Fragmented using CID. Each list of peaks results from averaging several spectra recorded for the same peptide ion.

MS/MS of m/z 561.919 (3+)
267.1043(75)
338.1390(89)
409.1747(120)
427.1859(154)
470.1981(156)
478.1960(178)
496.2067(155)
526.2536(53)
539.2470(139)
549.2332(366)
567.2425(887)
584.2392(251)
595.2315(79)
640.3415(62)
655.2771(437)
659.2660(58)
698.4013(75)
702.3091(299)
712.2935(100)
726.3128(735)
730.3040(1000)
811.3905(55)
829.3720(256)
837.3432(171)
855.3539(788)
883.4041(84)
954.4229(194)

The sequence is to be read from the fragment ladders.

The neutral mass calculated from the precursor m/z 561.919 and charge 3+ is 1682.735 Da.

The y series is read from the C-terminus and starts from water plus a proton (19.018):
y 470.1981: +451.1803 = unidentified residues
y 584.2392: +114.0411 = N
y 655.2771: +71.0379 = A
y 726.3128: +71.0357 = A
y 855.3539: +129.0411 = E
y 954.4229: +99.0690 = V
Spacing between the final y ion and MH+: 729.32 = unidentified residues

The b ladder begins at 1.007 (a proton) and is read from the N-terminus:
b2 267.1043: +266.0970 = possibly E + H
b3 338.1390: +71.0347 = A
b4 409.1747: +71.0357 = A
b5 496.2067: +87.0320 = S
b6 567.2425: +71.0358 = A
b7 730.3040: +163.0615 = Y
b8 829.3720: +99.0680 = V

Partial sequence: <gap 266.0970>AASAYVEAAN<gap 451.1803>.

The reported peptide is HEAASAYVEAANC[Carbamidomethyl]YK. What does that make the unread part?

Gap 266.0970 -> HE (266.102)
Gap 451.1803 -> C[Carbamidomethyl]YK (451.189)
Calculated mass 1682.736 Da; observed 1682.735 Da.

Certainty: very strong
Peak annotations:
| m/z | ion |
|---|---|
| 470.1981 | y3+ |
| 584.2392 | y4+ |
| 655.2771 | y5+ |
| 726.3128 | y6+ |
| 855.3539 | y7+ |
| 954.4229 | y8+ |
| 267.1043 | b2+ |
| 338.1390 | b3+ |
| 409.1747 | b4+ |
| 496.2067 | b5+ |
| 567.2425 | b6+ |
| 730.3040 | b7+ |
| 829.3720 | b8+ |
| 837.3432 | y7-H2O+ |
| 478.1960 | b5-H2O+ |
| 549.2332 | b6-H2O+ |
| 712.2935 | b7-H2O+ |
| 539.2470 | a6+ |
| 702.3091 | a7+ |